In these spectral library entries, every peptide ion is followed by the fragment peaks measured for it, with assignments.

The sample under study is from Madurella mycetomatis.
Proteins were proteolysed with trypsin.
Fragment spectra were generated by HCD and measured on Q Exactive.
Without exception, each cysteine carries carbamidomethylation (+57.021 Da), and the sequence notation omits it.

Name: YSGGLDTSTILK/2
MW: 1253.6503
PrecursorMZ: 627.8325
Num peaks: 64
143.118 25
147.113 51 y1
161.074 13
171.113 41
175.119 21
178.087 64
184.072 20 internal SGG-H2O
189.087 18
193.097 75
197.129 23
199.108 22
201.124 21
202.082 18 internal SGG
205.097 14
212.067 33
215.139 39
217.083 30
219.150 15
221.092 16
223.108 100 a2
227.102 29
228.134 16 internal GGL
229.093 69
229.117 17
233.092 22 b2-H2O
242.187 14 y2-H2O
243.134 23
244.131 17
244.165 52
251.102 23 b2
260.197 37 y2
261.158 21
284.161 19
285.157 13
287.173 14
290.114 16 b3-H2O
297.155 18
300.155 21
329.150 13
342.130 16
342.178 30
359.194 26
381.182 19
387.149 23
398.213 25
399.182 30
444.315 15
500.235 22
512.273 14
513.230 16
561.360 25 y5
583.309 30
603.341 27
646.376 14
662.412 33 y6
683.307 17
709.353 15
777.437 50 y7
814.391 15
842.497 29
913.535 18
947.539 16 y9
1004.562 27 y10
1091.600 26 y11
Confidence: 0.99

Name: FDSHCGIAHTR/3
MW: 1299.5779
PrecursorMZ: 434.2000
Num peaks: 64
143.118 4
152.082 5
155.093 11
158.092 7 y1-NH3
166.061 6
167.093 8
175.119 40 y1
179.093 9
181.109 8 internal AH-CO
190.063 4 internal CG-CO
191.118 5
195.088 7
197.103 14 internal SH-CO
198.111 10 y3-H2O^2+
207.088 6 internal SH-H2O
207.117 15 y3^2+
208.072 10
209.103 18 internal AH
217.097 21
218.059 12 internal CG
225.098 47 internal SH
235.107 14 a2
239.114 8 internal HT
246.098 6
258.098 5
259.140 7 y2-NH3
263.102 9 b2
276.167 37 y2
278.125 4
288.204 7
292.103 8
294.121 5
298.098 13 internal HC
304.104 13
317.825 5 y8^3+
322.115 18 internal DSH-H2O
331.145 8 internal CGI
340.127 17 internal DSH
355.116 7 internal HCG
357.150 5
378.188 8
385.132 6 internal SHC
395.216 6 y3-H2O
396.200 15 y3-NH3
399.690 5
408.205 6
413.225 35 y3
442.148 5 internal SHCG
449.225 5
466.256 5 y4-H2O
467.234 9 y4-NH3
476.232 17 y8^2+
484.263 69 y4
539.238 6
557.178 8
597.346 15 y5
642.268 6
654.369 69 y6
704.244 6 b6
779.363 6
796.391 7 y7-H2O
797.373 14 y7-NH3
814.400 100 y7
814.553 6
Confidence: 0.99

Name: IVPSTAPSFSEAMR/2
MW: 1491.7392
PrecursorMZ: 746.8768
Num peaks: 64
141.102 2
147.113 2
157.097 11 internal PS-CO
167.082 8 internal PS-H2O
171.077 2
171.113 2
175.119 11 y1
181.097 4
185.092 13 internal PS
185.165 12 a2
199.108 4
213.160 3 b2
221.128 4
224.103 3
242.113 4
244.166 3
250.118 5
268.129 28 internal PST-H2O
268.158 2
276.065 3
286.139 12 internal PST
298.178 2
313.151 4
314.150 3
321.155 3
329.182 4
339.166 10
357.177 6 internal PSTA
377.195 7 y3
460.250 10
462.716 7 y8^2+
497.228 3
504.207 3
506.232 2
519.212 5
548.235 2 internal PSFSE
575.278 4
593.272 6 y5
601.264 3
619.265 2
703.333 2
740.342 5 y6
803.408 3
827.372 12 y7
873.437 2
874.445 4
875.464 2
906.413 8 y8-H2O
907.406 8 y8-NH3
924.424 100 y8
944.483 4
945.485 6
995.461 20 y9
1044.559 3
1096.510 16 y10
1145.595 3
1165.538 3 y11-H2O
1183.544 18 y11
1193.535 2
1242.639 4
1262.591 2 y12-H2O
1280.594 25 y12
1281.321 2
1538.843 2
Confidence: 0.99

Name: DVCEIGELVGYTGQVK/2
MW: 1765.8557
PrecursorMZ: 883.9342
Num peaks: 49
171.114 15
173.129 14
181.061 13
183.149 14
186.088 29
187.108 73 a2
187.905 15
191.862 14
197.127 17
199.053 17
199.071 23
199.106 25
213.087 23
215.102 31 b2
227.102 35
230.114 14
232.129 19
243.134 22
246.182 20 y2
249.098 26
260.197 18
262.086 37
284.127 26
287.134 33 internal TGQ
290.081 96
300.156 34 internal EIG
300.483 18
317.474 18
328.150 17
375.133 39 b3
403.164 35 internal CEI
413.164 47
423.223 22
431.262 36 y4
441.236 23
491.225 20
504.174 34 b4
507.224 19
532.309 56 y5
556.237 22
695.364 25 y6
700.426 88
752.396 100 y7
851.462 56 y8
964.550 28 y9
1150.620 66 y11
1151.610 38
1308.917 26
1726.200 25
Confidence: 0.99